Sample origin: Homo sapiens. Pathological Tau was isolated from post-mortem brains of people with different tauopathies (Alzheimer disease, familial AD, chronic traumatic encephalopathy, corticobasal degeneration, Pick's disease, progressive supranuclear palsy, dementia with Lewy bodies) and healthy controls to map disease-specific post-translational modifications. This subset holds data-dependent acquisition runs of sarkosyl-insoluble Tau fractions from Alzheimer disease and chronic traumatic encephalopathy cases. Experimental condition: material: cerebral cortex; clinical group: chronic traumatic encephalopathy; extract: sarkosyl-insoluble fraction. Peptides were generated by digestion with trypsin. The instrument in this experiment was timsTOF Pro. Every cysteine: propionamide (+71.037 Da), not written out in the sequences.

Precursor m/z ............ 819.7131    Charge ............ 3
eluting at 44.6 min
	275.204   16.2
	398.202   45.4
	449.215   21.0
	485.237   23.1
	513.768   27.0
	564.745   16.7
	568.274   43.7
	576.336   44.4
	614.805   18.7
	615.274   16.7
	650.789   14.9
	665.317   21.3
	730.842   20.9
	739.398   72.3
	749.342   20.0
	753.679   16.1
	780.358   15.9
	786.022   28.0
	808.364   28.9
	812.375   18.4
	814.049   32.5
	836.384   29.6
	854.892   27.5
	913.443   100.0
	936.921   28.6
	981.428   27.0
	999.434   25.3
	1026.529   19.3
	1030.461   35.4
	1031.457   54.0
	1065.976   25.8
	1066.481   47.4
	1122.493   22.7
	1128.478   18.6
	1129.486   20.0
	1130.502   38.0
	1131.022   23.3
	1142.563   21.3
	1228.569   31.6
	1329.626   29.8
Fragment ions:
275.20 y(2) +KK
576.34 y(5) +TAE
739.40 y(6) +Y
913.44 y(7) +C
1026.53 y(8) +L
513.77 y(8)++
1228.57 y(10) +SD
614.81 y(10)++
1329.63 y(11) +T
665.32 y(11)++
854.89 y(14)++ +SYE
1030.46 y(17)++ +STY
1065.98 y(18)++ +A
753.68 y(19)+++ +Q
786.02 y(20)+++ +P
398.20 b(4)
485.24 b(5) +S
749.34 b(7) +TY
836.38 b(8) +S
999.43 b(9) +Y
1128.48 b(10) +E
568.27 b(6)-H2O
981.43 b(9)-H2O
814.05 precursor-NH3+++
1066.48 y(18)++ isotope
1129.49 b(10) isotope
Best hit: TPQASTYSYETSDLCYTAEKK (95%)
Formula: C106H161N25O40S | Calculated mass: 2456.1053 Da | Explained intensity: 71% | Backbone bonds with an ion: 15 of 20 | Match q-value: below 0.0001 | Species: Homo sapiens | Neutral mass: 2456.117 Da | Residues whose order the peaks leave open: T6-Y7, S12-D13, T17-E19